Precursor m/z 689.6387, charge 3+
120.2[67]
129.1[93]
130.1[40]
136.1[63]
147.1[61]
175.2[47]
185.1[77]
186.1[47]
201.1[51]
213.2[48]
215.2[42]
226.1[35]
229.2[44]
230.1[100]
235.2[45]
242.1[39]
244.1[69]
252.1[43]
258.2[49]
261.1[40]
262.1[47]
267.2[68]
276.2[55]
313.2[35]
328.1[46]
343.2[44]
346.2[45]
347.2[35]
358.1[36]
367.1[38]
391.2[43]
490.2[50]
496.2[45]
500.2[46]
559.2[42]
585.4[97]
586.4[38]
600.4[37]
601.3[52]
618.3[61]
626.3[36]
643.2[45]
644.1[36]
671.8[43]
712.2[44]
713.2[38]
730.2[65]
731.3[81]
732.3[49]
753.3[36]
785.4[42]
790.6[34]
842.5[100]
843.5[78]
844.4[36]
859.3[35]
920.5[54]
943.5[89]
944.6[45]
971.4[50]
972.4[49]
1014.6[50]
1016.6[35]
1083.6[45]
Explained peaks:
120.2: Imm-F
129.1: y(1)-H2O
147.1: y(1)
252.1: b(2)
276.2: y(2)
367.1: b(3)
391.2: y(3)
490.2: y(4)
496.2: b(4)
618.3: y(5)
643.2: b(5)
730.2: b(6)
731.3: y(6)
732.3: y(6) isotope
1016.6: y(9)
Match: NHDEM[+15.9949]SFSSGDIIQVDEK
P(correct): 99%
Could also be: nothing close
Mods: oxidation on M5
Elemental formula: C85H131N23O35S
Mass error: +2.1 ppm
Bond coverage: 12 of 17
Organism: Mus musculus
Observed mass: 2065.894 Da
Order not shown by the fragments: N1-H2, F7-S9, G10-I12

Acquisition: The sample was taken from Mus musculus. The sample: material: endothelial cells. Spectra from Orbitrap Fusion Lumos. Fragment tolerance: 0.5 m/z.